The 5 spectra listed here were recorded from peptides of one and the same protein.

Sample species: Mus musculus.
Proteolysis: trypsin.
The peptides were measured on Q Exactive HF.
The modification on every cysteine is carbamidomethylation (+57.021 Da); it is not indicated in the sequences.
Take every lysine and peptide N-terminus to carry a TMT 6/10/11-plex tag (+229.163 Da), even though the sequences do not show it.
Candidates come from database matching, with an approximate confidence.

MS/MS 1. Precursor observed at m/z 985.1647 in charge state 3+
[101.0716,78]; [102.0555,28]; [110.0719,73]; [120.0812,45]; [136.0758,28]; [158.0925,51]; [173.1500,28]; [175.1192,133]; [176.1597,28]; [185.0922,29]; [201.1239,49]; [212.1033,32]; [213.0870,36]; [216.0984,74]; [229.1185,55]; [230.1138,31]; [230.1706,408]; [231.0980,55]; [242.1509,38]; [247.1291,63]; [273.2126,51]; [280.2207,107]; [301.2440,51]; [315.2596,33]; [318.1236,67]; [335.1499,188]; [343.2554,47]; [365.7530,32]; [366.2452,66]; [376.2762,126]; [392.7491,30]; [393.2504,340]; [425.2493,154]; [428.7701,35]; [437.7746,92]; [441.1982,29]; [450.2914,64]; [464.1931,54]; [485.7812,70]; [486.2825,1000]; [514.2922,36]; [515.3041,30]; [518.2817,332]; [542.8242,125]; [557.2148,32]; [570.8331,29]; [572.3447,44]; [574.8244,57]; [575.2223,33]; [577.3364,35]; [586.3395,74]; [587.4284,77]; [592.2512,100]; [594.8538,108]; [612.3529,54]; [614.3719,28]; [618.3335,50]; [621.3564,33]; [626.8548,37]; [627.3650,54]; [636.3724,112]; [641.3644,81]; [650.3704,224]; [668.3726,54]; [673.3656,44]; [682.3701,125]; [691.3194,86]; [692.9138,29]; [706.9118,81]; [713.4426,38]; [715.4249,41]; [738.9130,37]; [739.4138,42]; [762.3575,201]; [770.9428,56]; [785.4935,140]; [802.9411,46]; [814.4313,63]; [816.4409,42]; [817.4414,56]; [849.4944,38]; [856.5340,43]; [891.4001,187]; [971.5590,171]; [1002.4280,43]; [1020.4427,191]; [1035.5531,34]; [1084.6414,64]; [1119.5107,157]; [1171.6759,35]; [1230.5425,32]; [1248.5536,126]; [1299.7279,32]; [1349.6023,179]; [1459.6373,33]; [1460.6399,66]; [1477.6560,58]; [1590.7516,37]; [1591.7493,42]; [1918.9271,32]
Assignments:
175.12  y1
335.15  y2
464.19  y3
592.25  y4
691.32  y5
762.36  y6
891.40  y7
1020.44  y8
1119.51  y9
1248.55  y10
1349.60  y11
1477.66  y12
1590.75  y13
1918.93  y16
587.43  b1
849.49  b3
425.25  b3²⁺
1035.55  b5
518.28  b5²⁺
574.82  b6²⁺
618.33  b7²⁺
682.37  b8²⁺
738.91  b9²⁺
802.94  b10²⁺
158.09  y1-NH3
318.12  y2-NH3
575.22  y4-NH3
1002.43  y8-H2O
1230.54  y10-H2O
1459.64  y12-H2O
1460.64  y12-NH3
785.49  b3-CH4SO
856.53  b4-CH4SO
971.56  b5-CH4SO
1084.64  b6-CH4SO
1171.68  b7-CH4SO
1299.73  b8-CH4SO
673.37  b8-H2O²⁺
101.07  imm(Q)
102.06  imm(E)
230.17  intact tag
739.41  b9²⁺ 13C
1591.75  y13 13C
Best match: KM[Oxidation]DADLSQLQTEVEEAVQECR
Probability: 0.99

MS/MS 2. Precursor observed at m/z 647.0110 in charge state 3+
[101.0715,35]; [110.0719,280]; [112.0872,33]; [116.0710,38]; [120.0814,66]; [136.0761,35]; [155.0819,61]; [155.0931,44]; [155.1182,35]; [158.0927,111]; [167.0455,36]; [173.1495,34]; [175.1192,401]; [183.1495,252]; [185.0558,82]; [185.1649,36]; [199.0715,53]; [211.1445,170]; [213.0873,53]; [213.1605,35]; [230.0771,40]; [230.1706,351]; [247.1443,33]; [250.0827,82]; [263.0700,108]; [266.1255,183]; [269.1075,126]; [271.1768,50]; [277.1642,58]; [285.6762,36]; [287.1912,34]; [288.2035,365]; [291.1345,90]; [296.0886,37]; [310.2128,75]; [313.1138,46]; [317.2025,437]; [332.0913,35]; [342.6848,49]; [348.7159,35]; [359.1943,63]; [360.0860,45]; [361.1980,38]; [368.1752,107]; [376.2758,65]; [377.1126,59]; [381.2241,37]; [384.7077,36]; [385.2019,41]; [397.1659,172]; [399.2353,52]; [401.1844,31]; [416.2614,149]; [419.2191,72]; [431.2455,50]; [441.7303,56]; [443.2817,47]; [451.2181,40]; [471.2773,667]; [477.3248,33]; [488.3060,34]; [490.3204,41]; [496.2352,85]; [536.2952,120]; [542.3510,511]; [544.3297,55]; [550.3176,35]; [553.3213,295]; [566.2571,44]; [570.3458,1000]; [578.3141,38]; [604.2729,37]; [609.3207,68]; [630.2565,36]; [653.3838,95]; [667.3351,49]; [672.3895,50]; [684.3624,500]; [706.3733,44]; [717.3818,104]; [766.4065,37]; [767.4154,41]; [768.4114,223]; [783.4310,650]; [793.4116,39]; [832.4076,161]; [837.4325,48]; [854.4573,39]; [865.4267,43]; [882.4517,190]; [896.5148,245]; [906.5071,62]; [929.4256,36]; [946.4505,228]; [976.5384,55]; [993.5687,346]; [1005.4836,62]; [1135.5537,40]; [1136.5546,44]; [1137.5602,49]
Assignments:
175.12  y1
288.20  y2
416.26  y3
553.32  y4
277.16  y4²⁺
684.36  y5
342.68  y5²⁺
783.43  y6
896.51  y7
993.57  y8
317.20  b1
471.28  b3
570.35  b4
717.38  b5
832.41  b6
946.45  b7
158.09  y1-NH3
271.18  y2-NH3
399.24  y3-NH3
536.30  y4-NH3
667.34  y5-NH3
766.41  y6-NH3
976.54  y8-NH3
653.38  b5-CH4SO
768.41  b6-CH4SO
882.45  b7-CH4SO
929.43  b7-NH3
443.28  a3
542.35  a4
155.08  int(PG)
183.15  int(PL-CO)
185.16  int(LV-CO)
211.14  int(PL)
213.16  int(LV)
230.08  int(DN)
263.07  int(M[Oxidation]D)
266.13  int(HQ)
269.11  int(MH)
310.21  int(PLV)
368.18  int(VMH)
377.11  int(M[Oxidation]DN)
397.17  int(MHQ)
401.18  int(PGVM[Oxidation])
496.24  int(VMHQ)
578.31  int(PLVMH)
630.26  int(PGVM[Oxidation]DN)
706.37  int(PLVMHQ)
101.07  imm(Q)
110.07  imm(H)
112.09  imm(R-NH3)
230.17  intact tag
Best match: SPGVM[Oxidation]DNPLVMHQLR
Probability: 0.99

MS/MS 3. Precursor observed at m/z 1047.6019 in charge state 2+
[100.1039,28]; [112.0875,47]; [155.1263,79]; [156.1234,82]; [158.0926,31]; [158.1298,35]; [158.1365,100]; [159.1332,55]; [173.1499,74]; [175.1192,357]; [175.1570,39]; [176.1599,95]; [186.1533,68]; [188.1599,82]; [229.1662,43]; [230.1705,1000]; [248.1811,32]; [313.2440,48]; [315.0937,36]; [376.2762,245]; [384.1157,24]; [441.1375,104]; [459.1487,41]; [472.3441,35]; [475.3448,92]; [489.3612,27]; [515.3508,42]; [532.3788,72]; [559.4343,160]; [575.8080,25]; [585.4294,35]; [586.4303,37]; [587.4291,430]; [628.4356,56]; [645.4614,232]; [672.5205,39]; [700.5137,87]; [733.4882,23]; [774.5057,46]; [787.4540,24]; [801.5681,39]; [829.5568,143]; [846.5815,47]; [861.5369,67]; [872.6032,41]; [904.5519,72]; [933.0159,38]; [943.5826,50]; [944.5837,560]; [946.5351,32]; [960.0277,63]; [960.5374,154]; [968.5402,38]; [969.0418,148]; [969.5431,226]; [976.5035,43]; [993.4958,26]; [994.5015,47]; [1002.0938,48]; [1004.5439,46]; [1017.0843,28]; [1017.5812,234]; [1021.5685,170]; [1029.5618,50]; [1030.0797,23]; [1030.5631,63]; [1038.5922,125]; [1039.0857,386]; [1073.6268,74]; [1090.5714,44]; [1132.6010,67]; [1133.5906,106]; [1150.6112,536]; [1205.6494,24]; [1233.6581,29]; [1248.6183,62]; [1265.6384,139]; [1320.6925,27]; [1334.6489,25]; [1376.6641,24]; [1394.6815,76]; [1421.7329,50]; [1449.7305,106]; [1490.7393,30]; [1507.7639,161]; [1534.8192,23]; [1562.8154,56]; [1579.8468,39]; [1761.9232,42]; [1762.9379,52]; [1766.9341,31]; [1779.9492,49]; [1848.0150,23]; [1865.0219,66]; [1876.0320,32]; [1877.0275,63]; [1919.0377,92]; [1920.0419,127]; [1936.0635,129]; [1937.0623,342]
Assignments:
175.12  y1
532.38  y2
645.46  y3
774.51  y4
861.54  y5
1021.57  y6
1150.61  y7
575.81  y7²⁺
1265.64  y8
1394.68  y9
1507.76  y10
587.43  b1
700.51  b2
829.56  b3
944.58  b4
1073.63  b5
1233.66  b6
1320.69  b7
1449.73  b8
1562.82  b9
960.54  b10²⁺
158.09  y1-NH3
515.35  y2-NH3
628.44  y3-NH3
1004.54  y6-NH3
1132.60  y7-H2O
1133.59  y7-NH3
1248.62  y8-NH3
1376.66  y9-H2O
1490.74  y10-NH3
559.43  a1
672.52  a2
801.57  a3
1421.73  a8
1534.82  a9
1038.59  precursor-H2O²⁺
1039.09  precursor-NH3²⁺
112.09  imm(R-NH3)
230.17  intact tag
Best match: KLEDECSELKR
Probability: 0.99

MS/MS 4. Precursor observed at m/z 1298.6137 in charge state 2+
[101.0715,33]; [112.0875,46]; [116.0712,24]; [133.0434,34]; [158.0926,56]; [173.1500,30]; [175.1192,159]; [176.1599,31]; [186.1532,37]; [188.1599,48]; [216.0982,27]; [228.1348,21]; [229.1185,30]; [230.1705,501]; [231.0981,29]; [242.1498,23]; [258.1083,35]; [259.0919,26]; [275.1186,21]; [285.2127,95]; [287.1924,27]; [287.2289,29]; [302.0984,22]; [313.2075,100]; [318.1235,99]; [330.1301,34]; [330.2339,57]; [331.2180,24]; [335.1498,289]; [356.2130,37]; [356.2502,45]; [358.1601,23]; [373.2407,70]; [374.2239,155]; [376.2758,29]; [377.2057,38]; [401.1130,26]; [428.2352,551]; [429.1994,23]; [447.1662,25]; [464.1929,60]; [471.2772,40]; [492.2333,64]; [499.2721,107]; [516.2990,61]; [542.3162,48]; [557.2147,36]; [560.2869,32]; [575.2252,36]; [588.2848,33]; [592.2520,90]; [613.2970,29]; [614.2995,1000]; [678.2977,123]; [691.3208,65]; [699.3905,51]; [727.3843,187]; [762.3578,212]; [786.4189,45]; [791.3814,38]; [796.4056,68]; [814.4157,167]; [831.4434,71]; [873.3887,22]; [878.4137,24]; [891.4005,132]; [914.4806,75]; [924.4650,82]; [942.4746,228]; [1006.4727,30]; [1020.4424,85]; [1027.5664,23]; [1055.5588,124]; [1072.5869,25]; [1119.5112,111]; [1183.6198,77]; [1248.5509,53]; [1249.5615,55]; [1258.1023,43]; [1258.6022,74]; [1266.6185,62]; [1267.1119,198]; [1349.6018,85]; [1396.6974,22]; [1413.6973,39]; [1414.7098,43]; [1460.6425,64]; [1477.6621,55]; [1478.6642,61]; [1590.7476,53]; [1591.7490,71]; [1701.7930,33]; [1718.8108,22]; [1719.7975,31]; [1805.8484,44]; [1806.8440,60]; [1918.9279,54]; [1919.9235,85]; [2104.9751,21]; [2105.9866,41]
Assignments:
175.12  y1
335.15  y2
464.19  y3
592.25  y4
691.32  y5
762.36  y6
891.40  y7
1020.44  y8
1119.51  y9
1248.55  y10
1349.60  y11
1477.66  y12
1590.75  y13
1718.81  y14
1805.85  y15
1918.93  y16
2104.98  y18
377.21  b1
492.23  b2
678.30  b4
791.38  b5
878.41  b6
1006.47  b7
158.09  y1-NH3
318.12  y2-NH3
447.17  y3-NH3
575.23  y4-NH3
873.39  y7-H2O
1460.64  y12-NH3
428.24  b2-CH4SO
499.27  b3-CH4SO
614.30  b4-CH4SO
727.38  b5-CH4SO
814.42  b6-CH4SO
942.47  b7-CH4SO
1055.56  b8-CH4SO
1183.62  b9-CH4SO
302.10  int(DAD)
330.13  int(EEA)
358.16  int(EVE)
429.20  int(VEEA)
101.07  imm(Q)
112.09  imm(R-NH3)
133.04  imm(C(cam))
230.17  intact tag
1249.56  y10 13C
1478.66  y12 13C
1591.75  y13 13C
1806.84  y15 13C
1919.92  y16 13C
2105.99  y18 13C
Best match: M[Oxidation]DADLSQLQTEVEEAVQECR
Probability: 0.99

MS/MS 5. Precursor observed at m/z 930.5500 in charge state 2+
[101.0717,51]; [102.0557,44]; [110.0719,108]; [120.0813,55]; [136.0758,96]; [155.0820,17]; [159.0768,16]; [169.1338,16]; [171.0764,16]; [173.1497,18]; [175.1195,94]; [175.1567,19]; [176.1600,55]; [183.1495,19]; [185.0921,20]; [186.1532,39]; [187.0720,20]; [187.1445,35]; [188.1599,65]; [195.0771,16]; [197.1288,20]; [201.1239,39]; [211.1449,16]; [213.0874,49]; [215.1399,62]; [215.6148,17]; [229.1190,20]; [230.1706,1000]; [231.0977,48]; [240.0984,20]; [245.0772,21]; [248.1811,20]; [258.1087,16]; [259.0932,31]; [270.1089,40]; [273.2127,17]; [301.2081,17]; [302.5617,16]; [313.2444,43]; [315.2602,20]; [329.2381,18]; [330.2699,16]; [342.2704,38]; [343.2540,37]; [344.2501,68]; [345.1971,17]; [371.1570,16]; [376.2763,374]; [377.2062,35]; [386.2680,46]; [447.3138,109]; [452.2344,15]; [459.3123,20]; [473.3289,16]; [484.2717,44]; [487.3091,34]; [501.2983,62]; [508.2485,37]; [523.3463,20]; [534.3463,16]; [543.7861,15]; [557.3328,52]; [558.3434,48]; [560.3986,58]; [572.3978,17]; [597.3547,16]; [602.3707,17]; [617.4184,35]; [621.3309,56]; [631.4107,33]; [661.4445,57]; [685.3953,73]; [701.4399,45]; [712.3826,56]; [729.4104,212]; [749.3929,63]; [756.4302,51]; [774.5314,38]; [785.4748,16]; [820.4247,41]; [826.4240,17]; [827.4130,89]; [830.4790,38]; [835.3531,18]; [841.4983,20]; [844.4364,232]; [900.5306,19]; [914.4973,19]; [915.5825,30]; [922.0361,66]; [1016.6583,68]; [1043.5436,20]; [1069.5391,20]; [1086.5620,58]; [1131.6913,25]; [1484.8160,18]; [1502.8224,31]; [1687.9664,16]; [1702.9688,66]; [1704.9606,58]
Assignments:
376.28  y1
447.31  y2
560.40  y3
661.44  y4
774.53  y5
1016.66  y7
1131.69  y8
386.27  b1
501.30  b2
729.41  b4
844.44  b5
1086.56  b7
543.79  b7²⁺
1484.82  b11
484.27  b2-NH3
597.35  b3-NH3
712.38  b4-NH3
826.42  b5-H2O
827.41  b5-NH3
1069.54  b7-NH3
922.04  precursor-NH3²⁺
102.06  imm(E)
230.17  intact tag
Best match: RDIDDLELTLAK
Probability: 0.99

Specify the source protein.
Myosin-7 (Myh7, Q91Z83).